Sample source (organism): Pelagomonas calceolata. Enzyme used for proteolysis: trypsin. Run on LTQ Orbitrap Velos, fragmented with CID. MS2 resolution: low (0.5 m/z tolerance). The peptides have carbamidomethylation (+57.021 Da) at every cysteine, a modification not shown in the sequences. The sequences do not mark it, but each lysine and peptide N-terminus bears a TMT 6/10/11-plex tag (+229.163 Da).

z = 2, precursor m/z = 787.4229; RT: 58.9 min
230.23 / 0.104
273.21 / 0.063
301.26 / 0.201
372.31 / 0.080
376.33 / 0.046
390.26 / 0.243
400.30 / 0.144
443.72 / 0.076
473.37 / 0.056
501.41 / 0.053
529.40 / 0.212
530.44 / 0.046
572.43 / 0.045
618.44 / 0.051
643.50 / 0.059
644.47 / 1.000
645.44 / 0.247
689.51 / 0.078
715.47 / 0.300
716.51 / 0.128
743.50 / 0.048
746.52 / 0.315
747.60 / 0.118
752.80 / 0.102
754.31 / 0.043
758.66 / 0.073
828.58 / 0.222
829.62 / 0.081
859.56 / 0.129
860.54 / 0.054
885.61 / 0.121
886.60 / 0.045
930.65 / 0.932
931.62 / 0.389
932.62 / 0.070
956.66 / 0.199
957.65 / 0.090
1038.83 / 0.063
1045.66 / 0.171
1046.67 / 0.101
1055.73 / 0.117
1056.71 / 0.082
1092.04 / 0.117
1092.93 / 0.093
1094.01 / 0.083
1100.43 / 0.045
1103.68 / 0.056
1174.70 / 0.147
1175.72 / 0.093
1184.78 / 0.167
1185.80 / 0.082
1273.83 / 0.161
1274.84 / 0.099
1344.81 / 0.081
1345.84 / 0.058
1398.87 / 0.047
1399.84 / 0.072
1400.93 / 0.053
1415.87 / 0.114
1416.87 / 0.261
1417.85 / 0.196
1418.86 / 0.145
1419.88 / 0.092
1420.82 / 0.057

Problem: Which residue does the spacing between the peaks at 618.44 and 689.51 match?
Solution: Gap 71.07: alanine (A), residue mass 71.04.

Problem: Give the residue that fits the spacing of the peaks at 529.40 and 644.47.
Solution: It works out to 115.07, which fits aspartate (D) (residue mass 115.03).

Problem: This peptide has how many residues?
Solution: It contains 14 residues.

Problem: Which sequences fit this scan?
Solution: AVEDAIGAVESGAR (0.99)

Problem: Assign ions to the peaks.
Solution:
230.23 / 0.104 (n/a)
273.21 / 0.063 (a1+)
301.26 / 0.201 (b1+)
372.31 / 0.080 (n/a)
376.33 / 0.046 (n/a)
390.26 / 0.243 (y4+)
400.30 / 0.144 (b2+)
443.72 / 0.076 (n/a)
473.37 / 0.056 (n/a)
501.41 / 0.053 (n/a)
529.40 / 0.212 (b3+)
530.44 / 0.046 (b3+ 13C)
572.43 / 0.045 (n/a)
618.44 / 0.051 (y6+)
643.50 / 0.059 (n/a)
644.47 / 1.000 (b4+)
645.44 / 0.247 (b4+ 13C)
689.51 / 0.078 (y7+)
715.47 / 0.300 (b5+)
716.51 / 0.128 (b5+ 13C)
743.50 / 0.048 (n/a)
746.52 / 0.315 (y8+)
747.60 / 0.118 (y8+ 13C)
752.80 / 0.102 (n/a)
754.31 / 0.043 (n/a)
758.66 / 0.073 (n/a)
828.58 / 0.222 (b6+)
829.62 / 0.081 (b6+ 13C)
859.56 / 0.129 (y9+)
860.54 / 0.054 (y9+ 13C)
885.61 / 0.121 (b7+)
886.60 / 0.045 (b7+ 13C)
930.65 / 0.932 (y10+)
931.62 / 0.389 (y10+ 13C)
932.62 / 0.070 (n/a)
956.66 / 0.199 (b8+)
957.65 / 0.090 (b8+ 13C)
1038.83 / 0.063 (n/a)
1045.66 / 0.171 (y11+)
1046.67 / 0.101 (y11+ 13C)
1055.73 / 0.117 (b9+)
1056.71 / 0.082 (b9+ 13C)
1092.04 / 0.117 (n/a)
1092.93 / 0.093 (n/a)
1094.01 / 0.083 (n/a)
1100.43 / 0.045 (n/a)
1103.68 / 0.056 (n/a)
1174.70 / 0.147 (y12+)
1175.72 / 0.093 (y12+ 13C)
1184.78 / 0.167 (b10+)
1185.80 / 0.082 (b10+ 13C)
1273.83 / 0.161 (y13+)
1274.84 / 0.099 (y13+ 13C)
1344.81 / 0.081 (n/a)
1345.84 / 0.058 (n/a)
1398.87 / 0.047 (n/a)
1399.84 / 0.072 (b13+)
1400.93 / 0.053 (b13+ 13C)
1415.87 / 0.114 (n/a)
1416.87 / 0.261 (n/a)
1417.85 / 0.196 (n/a)
1418.86 / 0.145 (n/a)
1419.88 / 0.092 (n/a)
1420.82 / 0.057 (n/a)

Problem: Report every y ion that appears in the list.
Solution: y4, y6, y7, y8, y9, y10, y11, y12 and y13.

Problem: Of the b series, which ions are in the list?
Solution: b1, b2, b3, b4, b5, b6, b7, b8, b9, b10 and b13.

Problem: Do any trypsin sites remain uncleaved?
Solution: Missed sites: 0.

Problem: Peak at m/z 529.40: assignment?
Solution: The signal at m/z 529.40 corresponds to b3+, namely the first 3 residues (AVE), charge 1+.